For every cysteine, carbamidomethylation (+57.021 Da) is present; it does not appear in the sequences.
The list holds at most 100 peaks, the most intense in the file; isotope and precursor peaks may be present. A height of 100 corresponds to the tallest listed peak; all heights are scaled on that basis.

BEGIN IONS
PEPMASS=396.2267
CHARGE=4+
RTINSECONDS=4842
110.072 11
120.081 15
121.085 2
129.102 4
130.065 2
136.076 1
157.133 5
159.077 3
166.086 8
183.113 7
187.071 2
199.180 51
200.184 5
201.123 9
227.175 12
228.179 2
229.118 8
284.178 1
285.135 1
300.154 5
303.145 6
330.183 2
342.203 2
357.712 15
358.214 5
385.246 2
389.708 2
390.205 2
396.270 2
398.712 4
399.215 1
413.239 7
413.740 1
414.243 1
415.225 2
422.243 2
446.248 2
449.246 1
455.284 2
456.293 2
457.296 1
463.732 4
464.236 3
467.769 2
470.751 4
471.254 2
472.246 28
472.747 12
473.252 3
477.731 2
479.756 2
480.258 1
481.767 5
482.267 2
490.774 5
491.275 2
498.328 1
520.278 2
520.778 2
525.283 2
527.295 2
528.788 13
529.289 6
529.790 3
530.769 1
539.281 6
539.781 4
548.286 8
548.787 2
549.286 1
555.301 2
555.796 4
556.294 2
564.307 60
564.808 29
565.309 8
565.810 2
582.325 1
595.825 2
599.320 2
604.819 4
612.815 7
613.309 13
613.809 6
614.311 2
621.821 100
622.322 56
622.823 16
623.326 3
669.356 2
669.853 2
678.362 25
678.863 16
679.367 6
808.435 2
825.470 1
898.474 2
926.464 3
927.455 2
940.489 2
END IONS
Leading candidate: IILDAINDRVRHF
Conf.: secure, 99%
Next best: none
PTMs: none
Theoretical neutral mass: 1580.8787 Da
Share of listed intensity explained: 84%
Taxon: Homo sapiens
Residues whose order the peaks leave open: R9-R11
Ion assignments: 166.086 y1, 303.145 y2, 357.712 y5 2+, 415.225 y6 2+, 472.246 y7 2+, 528.788 y8 2+, 564.307 y9 2+, 621.821 y10 2+, 678.362 y11 2+, 227.175 b2, 455.284 b4, 285.135 y2-H2O, 926.464 y7-NH3, 463.732 y7-NH3 2+, 520.278 y8-NH3 2+, 555.301 y9-H2O 2+, 555.796 y9-NH3 2+, 612.815 y10-H2O 2+, 613.309 y10-NH3 2+, 669.356 y11-H2O 2+, 669.853 y11-NH3 2+, 199.180 a2, 159.077 DA-CO internal, 187.071 DA internal, 201.123 LD-CO internal, 229.118 LD internal, 300.154 LDA internal, 342.203 ILD internal, 413.239 ILDA internal, 110.072 immonium H, 120.081 immonium F, 121.085 immonium F isotope, 200.184 a2 isotope, 228.179 b2 isotope, 358.214 y5 2+ isotope, 414.243 ILDA internal isotope, 464.236 y7-NH3 2+ isotope, 472.747 y7 2+ isotope, 473.252 y7 2+ 2nd isotope, 520.778 y8-NH3 2+ isotope, 529.289 y8 2+ isotope, 529.790 y8 2+ 2nd isotope, 556.294 y9-NH3 2+ isotope, 564.808 y9 2+ isotope, 565.309 y9 2+ 2nd isotope, 565.810 y9 2+ 3rd isotope, 613.809 y10-NH3 2+ isotope, 614.311 y10-NH3 2+ 2nd isotope, 622.322 y10 2+ isotope, 622.823 y10 2+ 2nd isotope, 623.326 y10 2+ 3rd isotope, 678.863 y11 2+ isotope, 679.367 y11 2+ 2nd isotope

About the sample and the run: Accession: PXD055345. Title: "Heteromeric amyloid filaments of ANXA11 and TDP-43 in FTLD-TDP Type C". Sampled organism(s): Homo sapiens. Proteolysis was carried out with chymotrypsin. How were the spectra acquired? On Q Exactive Plus, using HCD.